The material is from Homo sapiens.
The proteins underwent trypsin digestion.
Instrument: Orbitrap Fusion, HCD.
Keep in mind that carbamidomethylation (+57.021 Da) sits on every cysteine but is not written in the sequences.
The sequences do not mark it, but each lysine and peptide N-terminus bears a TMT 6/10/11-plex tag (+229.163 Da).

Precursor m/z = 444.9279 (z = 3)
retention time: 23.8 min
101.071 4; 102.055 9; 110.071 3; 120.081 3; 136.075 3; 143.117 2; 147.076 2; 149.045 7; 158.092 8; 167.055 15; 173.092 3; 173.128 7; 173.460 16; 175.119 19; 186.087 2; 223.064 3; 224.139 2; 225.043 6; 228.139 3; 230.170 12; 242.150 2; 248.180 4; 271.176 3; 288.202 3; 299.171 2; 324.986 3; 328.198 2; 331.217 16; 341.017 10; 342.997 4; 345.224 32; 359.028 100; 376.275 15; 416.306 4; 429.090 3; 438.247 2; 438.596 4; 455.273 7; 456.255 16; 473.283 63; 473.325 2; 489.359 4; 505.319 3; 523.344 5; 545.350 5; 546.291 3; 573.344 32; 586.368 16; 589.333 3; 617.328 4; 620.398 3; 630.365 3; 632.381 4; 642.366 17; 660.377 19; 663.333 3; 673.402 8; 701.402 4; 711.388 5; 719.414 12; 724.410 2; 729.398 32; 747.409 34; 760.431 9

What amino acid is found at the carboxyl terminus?
R, arginine.

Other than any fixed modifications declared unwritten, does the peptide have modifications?
No, none to report.

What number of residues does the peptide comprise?
10 residues long.

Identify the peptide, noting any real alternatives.
- TLESSIQGLR, 99%

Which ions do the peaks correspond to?
473.283	y4
747.409	b5
345.224	y3
573.344	b3
729.398	b5-H2O
660.377	b4
175.119	y1
642.366	b4-H2O
586.368	y5
456.255	y4-NH3
331.217	b1
230.170	intact tag
719.414	a5
102.055	imm. E
760.431	y7
673.402	y6
158.092	y1-NH3
455.273	y4-H2O
545.350	a3
416.306	a2
101.071	imm. Q
632.381	a4
271.176	y2-NH3
288.202	y2
328.198	y3-NH3
186.087	int(QG)
299.171	int(IQG)
242.150	int(IQ)

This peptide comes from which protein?
Actin-related protein 2/3 complex subunit 1A (ARPC1A, Q92747), residues 359 to 368.

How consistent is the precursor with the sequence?
m/z calculated: 444.9277. Resulting error: +0.5 ppm.

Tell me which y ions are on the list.
y1, y2, y3, y4, y5, y6 and y7.